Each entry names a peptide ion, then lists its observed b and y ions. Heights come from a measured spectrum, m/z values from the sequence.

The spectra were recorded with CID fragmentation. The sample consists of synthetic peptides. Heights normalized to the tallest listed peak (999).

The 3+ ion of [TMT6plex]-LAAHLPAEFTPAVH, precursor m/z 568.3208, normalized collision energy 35
311.697 280 b(4)(2+)
368.239 150 b(5)(2+)
414.291 20 b(2)
416.766 20 b(6)(2+)
423.235 50 y(4)
452.284 50 b(7)(2+)
485.328 999 b(3)
516.806 70 b(8)(2+)
524.283 40 y(5)
541.287 120 y(10)(2+)
590.340 50 b(9)(2+)
622.387 210 b(4)
640.864 70 b(10)(2+)
671.351 50 y(6)
724.909 160 b(12)(2+)
735.471 460 b(5)
774.443 190 b(13)(2+)
800.394 80 y(7)
871.431 40 y(8)
968.484 240 y(9)

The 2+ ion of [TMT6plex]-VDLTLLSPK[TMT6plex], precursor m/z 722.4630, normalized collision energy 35
329.239 130 b(1)
376.276 310 y(1)
444.266 739 b(2)
473.328 999 y(2)
557.350 220 b(3)
558.347 40 y(8)(2+)
560.361 509 y(3)
658.397 340 b(4)
673.445 360 y(4)
771.481 470 b(5)
786.529 220 y(5)
884.565 569 b(6)
887.576 250 y(6)
971.597 450 b(7)
1000.660 370 y(7)
1068.650 10 b(8)
1115.687 180 y(8)

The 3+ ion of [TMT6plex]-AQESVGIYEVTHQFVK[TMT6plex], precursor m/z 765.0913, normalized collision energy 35
301.207 30 b(1)
375.739 20 y(4)(2+)
376.276 270 y(1)
429.266 10 b(2)
444.269 110 y(5)(2+)
475.344 170 y(2)
494.793 60 y(6)(2+)
544.327 70 y(7)(2+)
558.308 50 b(3)
608.848 30 y(8)(2+)
622.413 360 y(3)
645.341 40 b(4)
690.380 60 y(9)(2+)
744.409 999 b(5)
746.922 100 y(10)(2+)
750.471 390 y(4)
772.401 40 b(12)(2+)
801.430 120 b(6)
824.967 20 y(12)(2+)
836.431 310 b(13)(2+)
868.483 30 y(13)(2+)
887.530 150 y(5)
909.965 170 b(14)(2+)
914.514 170 b(7)
933.004 10 y(14)(2+)
959.499 210 b(15)(2+)
988.578 120 y(6)
997.033 30 y(15)(2+)
1077.578 60 b(8)
1087.646 30 y(7)
1206.620 70 b(9)
1216.689 10 y(8)
1305.689 70 b(10)
1406.736 60 b(11)

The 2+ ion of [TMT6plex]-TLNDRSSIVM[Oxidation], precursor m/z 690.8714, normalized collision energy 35
265.122 30 y(2)
331.218 60 b(1)
415.240 70 b(5)(2+)
444.302 50 b(2)
458.756 30 b(6)(2+)
502.272 80 b(7)(2+)
552.270 20 y(5)
558.345 410 b(3)
608.348 999 b(9)(2+)
673.372 589 b(4)
708.371 260 y(6)
823.398 20 y(7)
829.473 20 b(5)
937.441 50 y(8)
1003.537 10 b(7)
1050.525 80 y(9)
1116.621 80 b(8)
1215.689 70 b(9)

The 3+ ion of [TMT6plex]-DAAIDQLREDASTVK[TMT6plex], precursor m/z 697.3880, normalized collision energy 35
345.197 80 b(1)
376.276 140 y(1)
416.234 50 b(2)
475.344 70 y(2)
487.271 80 b(3)
556.817 50 b(8)(2+)
576.392 60 y(3)
600.355 100 b(4)
621.338 80 b(9)(2+)
624.361 30 y(9)(2+)
663.424 200 y(4)
678.852 999 b(10)(2+)
688.391 470 y(10)(2+)
714.370 70 b(11)(2+)
715.382 529 b(5)
734.461 400 y(5)
745.904 40 y(11)(2+)
757.886 40 b(12)(2+)
802.446 70 y(12)(2+)
808.410 40 b(13)(2+)
837.965 50 y(13)(2+)
843.441 50 b(6)
849.488 50 y(6)
857.944 80 b(14)(2+)
873.483 190 y(14)(2+)
956.525 30 b(7)
978.531 40 y(7)

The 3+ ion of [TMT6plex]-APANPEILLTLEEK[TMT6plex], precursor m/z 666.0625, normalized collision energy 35
301.207 40 b(1)
317.684 20 y(3)(2+)
376.276 729 y(1)
398.260 10 b(2)
424.750 10 y(5)(2+)
469.297 30 b(3)
481.292 30 y(6)(2+)
505.318 759 y(2)
537.834 30 y(7)(2+)
583.340 150 b(4)
594.376 50 y(8)(2+)
634.361 999 y(3)
658.897 20 y(9)(2+)
680.393 30 b(5)
707.424 30 y(10)(2+)
747.445 420 y(4)
764.445 40 y(11)(2+)
799.964 30 y(12)(2+)
809.435 120 b(6)
848.493 240 y(5)
922.520 190 b(7)
961.577 40 y(6)
1035.604 70 b(8)
1148.688 90 b(9)
1249.735 30 b(10)

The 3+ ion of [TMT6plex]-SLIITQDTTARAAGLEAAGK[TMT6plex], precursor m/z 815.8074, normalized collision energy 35
317.202 70 b(1)
376.276 80 y(1)
430.286 160 b(2)
433.297 100 y(2)
473.282 50 y(8)(2+)
504.334 90 y(3)
543.370 250 b(3)
575.371 180 y(4)
586.851 30 y(10)(2+)
622.370 30 y(11)(2+)
656.454 190 b(4)
672.893 40 y(12)(2+)
704.414 100 y(5)
715.414 120 b(11)(2+)
723.417 999 y(13)(2+)
750.933 40 b(12)(2+)
757.502 90 b(5)
780.931 80 y(14)(2+)
786.451 110 b(13)(2+)
844.960 50 y(15)(2+)
871.504 100 b(15)(2+)
874.520 140 y(7)
885.561 40 b(6)
895.484 310 y(16)(2+)
936.025 230 b(16)(2+)
945.557 80 y(8)
952.026 430 y(17)(2+)
971.544 100 b(17)(2+)
1000.588 340 b(7)
1007.063 50 b(18)(2+)
1008.568 240 y(18)(2+)
1016.594 110 y(9)
1035.573 30 b(19)(2+)
1065.110 180 y(19)(2+)
1101.635 20 b(8)
1172.695 10 y(10)
1202.683 20 b(9)
1273.720 10 b(10)
1445.827 10 y(13)

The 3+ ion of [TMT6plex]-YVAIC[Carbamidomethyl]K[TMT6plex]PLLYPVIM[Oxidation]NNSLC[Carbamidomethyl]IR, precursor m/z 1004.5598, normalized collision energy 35
393.234 50 b(1)
448.234 20 y(3)
492.302 70 b(2)
561.318 20 y(4)
563.339 70 b(3)
597.359 200 b(6)(2+)
645.886 20 b(7)(2+)
648.350 40 y(5)
666.842 40 y(11)(2+)
676.423 60 b(4)
702.428 140 b(8)(2+)
748.373 20 y(12)(2+)
758.970 599 b(9)(2+)
762.393 40 y(6)
804.915 20 y(13)(2+)
836.454 30 b(5)
840.502 999 b(10)(2+)
861.458 10 y(14)(2+)
876.436 70 y(7)
889.028 50 b(11)(2+)
909.984 30 y(15)(2+)
938.562 130 b(12)(2+)
1023.471 30 y(8)
1088.613 20 y(16)(2+)
1125.643 30 b(15)(2+)
1136.555 70 y(9)
1168.628 50 y(17)(2+)
1182.665 10 b(16)(2+)
1193.712 60 b(6)
1225.170 20 y(18)(2+)
1226.181 50 b(17)(2+)
1235.624 30 y(10)
1260.689 70 y(19)(2+)
1282.723 40 b(18)(2+)
1310.223 80 y(20)(2+)
1332.676 260 y(11)
1362.738 20 b(19)(2+)
1403.849 10 b(8)
1419.280 40 b(20)(2+)
1495.740 120 y(12)
1516.933 50 b(9)
1608.824 30 y(13)
1679.996 60 b(10)
1818.960 50 y(15)

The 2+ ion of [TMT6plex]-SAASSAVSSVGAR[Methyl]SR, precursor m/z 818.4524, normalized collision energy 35
262.151 20 y(2)
317.202 70 b(1)
388.239 70 b(2)
432.268 20 y(3)
459.276 150 b(3)
466.767 20 y(9)(2+)
502.286 30 y(10)(2+)
503.305 30 y(4)
546.308 80 b(4)
560.326 60 y(5)
589.318 20 y(12)(2+)
624.836 60 y(13)(2+)
633.341 70 b(5)
659.395 100 y(6)
660.355 100 y(14)(2+)
687.881 80 b(13)(2+)
704.378 210 b(6)
731.397 340 b(14)(2+)
746.427 120 y(7)
803.446 999 b(7)
833.459 50 y(8)
890.478 110 b(8)
932.527 50 y(9)
977.510 40 b(9)
1003.564 40 y(10)
1076.578 50 b(10)
1090.596 50 y(11)
1133.600 40 b(11)
1177.628 30 y(12)
1204.637 70 b(12)
1319.703 30 y(14)
1374.754 20 b(13)
1461.786 70 b(14)